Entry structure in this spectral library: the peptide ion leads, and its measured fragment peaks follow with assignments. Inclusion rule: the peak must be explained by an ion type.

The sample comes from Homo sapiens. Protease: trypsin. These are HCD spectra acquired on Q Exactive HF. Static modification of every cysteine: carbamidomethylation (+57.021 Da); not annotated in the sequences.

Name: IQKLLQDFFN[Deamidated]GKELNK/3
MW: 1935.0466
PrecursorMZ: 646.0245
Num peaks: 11
147.11 47 y1
225.12 37 b2-NH3
242.15 50 b2
261.16 38 y2
353.22 25 b3-NH3
483.33 36 b4
688.40 39 y6
803.43 100 y7
847.96 31 y14++
950.51 77 y8
1212.59 32 y10
Probability: 99%